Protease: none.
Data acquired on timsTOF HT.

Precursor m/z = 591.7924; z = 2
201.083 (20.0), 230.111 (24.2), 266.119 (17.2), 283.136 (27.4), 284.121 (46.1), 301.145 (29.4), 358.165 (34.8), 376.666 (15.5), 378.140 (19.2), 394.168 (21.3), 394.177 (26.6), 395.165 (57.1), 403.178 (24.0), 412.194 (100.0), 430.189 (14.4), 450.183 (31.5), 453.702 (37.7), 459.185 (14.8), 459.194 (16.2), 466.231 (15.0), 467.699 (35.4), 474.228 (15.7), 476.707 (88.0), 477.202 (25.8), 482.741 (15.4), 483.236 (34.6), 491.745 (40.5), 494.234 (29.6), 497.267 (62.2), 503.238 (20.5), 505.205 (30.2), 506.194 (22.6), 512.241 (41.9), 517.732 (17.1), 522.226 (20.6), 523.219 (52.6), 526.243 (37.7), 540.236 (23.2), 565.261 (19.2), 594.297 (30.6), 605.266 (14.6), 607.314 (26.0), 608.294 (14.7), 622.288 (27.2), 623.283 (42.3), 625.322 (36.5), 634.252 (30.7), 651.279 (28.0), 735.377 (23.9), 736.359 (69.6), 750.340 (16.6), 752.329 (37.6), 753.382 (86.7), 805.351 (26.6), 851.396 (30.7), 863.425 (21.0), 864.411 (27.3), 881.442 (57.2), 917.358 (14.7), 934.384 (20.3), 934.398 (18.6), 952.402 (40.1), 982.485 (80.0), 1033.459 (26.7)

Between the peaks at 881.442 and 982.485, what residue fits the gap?
The difference is 101.043, which corresponds to threonine (T), residue mass 101.048.

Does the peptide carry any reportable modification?
No, none to report.

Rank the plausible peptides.
EATQQQHEVL (prob. 0.99)

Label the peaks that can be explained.
497.267: y4
625.322: y5
753.382: y6
881.442: y7
982.485: y8
491.745: y8++
201.083: b2
430.189: b4
952.402: b8
476.707: b8++
526.243: b9++
607.314: y5-H2O
608.294: y5-NH3
735.377: y6-H2O
736.359: y6-NH3
863.425: y7-H2O
864.411: y7-NH3
482.741: y8-H2O++
483.236: y8-NH3++
284.121: b3-H2O
540.236: b5-H2O
805.351: b7-H2O
403.178: b7-H2O++
934.398: b8-H2O
467.699: b8-H2O++
1033.459: b9-H2O
517.732: b9-NH3++
230.111: int(TQ)
283.136: int(ATQ-H2O)
301.145: int(ATQ)
394.177: int(QQH)
395.165: int(QHE)
494.234: int(QHEV)
523.219: int(QQHE)

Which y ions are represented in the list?
y4, y5, y6, y7 and y8.

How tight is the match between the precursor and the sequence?
Error in ppm: +2.2 (calculated m/z 591.7911).

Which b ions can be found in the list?
b2, b4, b8 and b9.

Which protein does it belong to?
Desmin (Des, P31001), residues 460 to 469.